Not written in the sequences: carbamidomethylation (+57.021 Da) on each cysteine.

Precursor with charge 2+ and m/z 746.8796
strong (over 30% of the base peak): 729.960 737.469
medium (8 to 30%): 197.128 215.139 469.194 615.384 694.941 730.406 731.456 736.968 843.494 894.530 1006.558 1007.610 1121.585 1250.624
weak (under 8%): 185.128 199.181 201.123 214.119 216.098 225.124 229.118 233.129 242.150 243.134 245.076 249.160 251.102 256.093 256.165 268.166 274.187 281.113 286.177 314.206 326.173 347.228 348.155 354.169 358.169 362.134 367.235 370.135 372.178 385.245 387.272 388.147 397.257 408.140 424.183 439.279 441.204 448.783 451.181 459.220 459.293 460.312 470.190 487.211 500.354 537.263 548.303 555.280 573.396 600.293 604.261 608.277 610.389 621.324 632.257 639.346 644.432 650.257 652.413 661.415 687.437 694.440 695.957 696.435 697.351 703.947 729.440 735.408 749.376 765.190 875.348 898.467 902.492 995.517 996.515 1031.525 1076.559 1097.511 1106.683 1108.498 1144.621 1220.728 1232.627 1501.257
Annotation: 274.187 (y2+ +VR), 387.272 (y3+ +L), 500.354 (y4+ +L), 615.384 (y5+ +N(+0.98)), 730.406 (y6+ +D), 843.494 (y7+ +I), 1006.558 (y8+ +Y), 1121.585 (y9+ +D), 1250.624 (y10+ +E), 243.134 (b2+ +EL), 372.178 (b3+ +E), 487.211 (b4+ +D), 1232.627 (y10-H2O+), 225.124 (b2-H2O+), 354.169 (b3-H2O+), 469.194 (b4-H2O+), 632.257 (b5-H2O+), 215.139 (a2+), 408.140 (internal-EDY)
Call: ELEDYIDN(+0.98)LLVR
Match confidence: near certain
PTMs: deamidation on N8 | Precursor error: -0.7 ppm | Measured neutral mass: 1491.745 Da | Residues whose order the peaks leave open: E1-L2, V11-R12
Probably mixed in: DGTNVLYSALISLK/2 at m/z 747.42, with 347.228 (y3+), 388.147 (b4+), 460.312 (y4+), 573.396 (y5+), 644.432 (y6+), 894.530 (y8+), 1007.610 (y9+), 1106.683 (y10+), 1220.728 (y11+)

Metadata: Organism: Homo sapiens. Proteolytic enzyme: trypsin. Precursor fragmentation: HCD.